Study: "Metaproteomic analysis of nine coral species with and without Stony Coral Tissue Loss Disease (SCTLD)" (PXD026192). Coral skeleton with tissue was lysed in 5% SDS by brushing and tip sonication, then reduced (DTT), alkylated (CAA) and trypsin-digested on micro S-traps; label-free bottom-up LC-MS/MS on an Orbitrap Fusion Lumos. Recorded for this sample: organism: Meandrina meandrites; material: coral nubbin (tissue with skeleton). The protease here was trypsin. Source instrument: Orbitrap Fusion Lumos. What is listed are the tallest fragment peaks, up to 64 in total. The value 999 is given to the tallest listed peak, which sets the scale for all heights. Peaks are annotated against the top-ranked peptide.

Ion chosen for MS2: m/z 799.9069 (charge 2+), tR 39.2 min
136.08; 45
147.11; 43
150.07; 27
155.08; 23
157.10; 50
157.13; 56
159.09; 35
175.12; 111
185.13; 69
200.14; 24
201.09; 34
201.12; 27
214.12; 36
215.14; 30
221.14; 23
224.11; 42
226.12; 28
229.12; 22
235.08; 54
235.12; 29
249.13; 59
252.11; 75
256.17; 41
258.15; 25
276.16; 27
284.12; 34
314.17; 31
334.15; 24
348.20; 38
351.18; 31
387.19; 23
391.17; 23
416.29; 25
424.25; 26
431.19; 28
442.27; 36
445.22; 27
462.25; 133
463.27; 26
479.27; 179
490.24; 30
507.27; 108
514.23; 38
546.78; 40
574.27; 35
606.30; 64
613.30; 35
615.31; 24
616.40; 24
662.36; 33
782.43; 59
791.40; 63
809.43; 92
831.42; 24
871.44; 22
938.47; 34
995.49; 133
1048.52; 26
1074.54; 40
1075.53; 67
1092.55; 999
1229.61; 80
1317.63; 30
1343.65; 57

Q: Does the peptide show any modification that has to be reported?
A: No, there is none to report.

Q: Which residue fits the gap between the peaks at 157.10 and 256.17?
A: Peak-to-peak difference 99.07; matches valine (V), residue mass 99.07.

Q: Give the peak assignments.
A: y(1) +R (175.12), y(2) +T (276.16), y(3) +W (462.25), y(5) +TV (662.36), y(6) +F (809.43), y(7) +E (938.47), y(8) +G (995.49), y(9) +P (1092.55), y(9)^2 (546.78), y(10) +H (1229.61), y(10)^2 (615.31), y(11) +N (1343.65), b(2) +GV (157.10), b(3) +V (256.17), b(5) +NH (507.27), y(3)-17 (445.22), y(9)-18 (1074.54), y(10)-18^2 (606.30), b(5)-17 (490.24), a(5) (479.27), p-17^2 (791.40), internal PG (155.08), internal TV (201.12), internal VN (214.12), internal NH-28 (224.11), internal HP (235.12), internal NH (252.11), internal PGE (284.12), internal VNH (351.18), internal PGEF (431.19), imm(W) (159.09)

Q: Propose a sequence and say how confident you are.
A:
1. GVVNHPGEFTVWTR (firm)

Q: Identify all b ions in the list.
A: b2, b3 and b5.

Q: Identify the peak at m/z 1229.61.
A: m/z 1229.61, ion y(10), the last 10 residues (HPGEFTVWTR), charge 1+.

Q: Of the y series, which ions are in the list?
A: y1, y2, y3, y5, y6, y7, y8, y9, y10 and y11.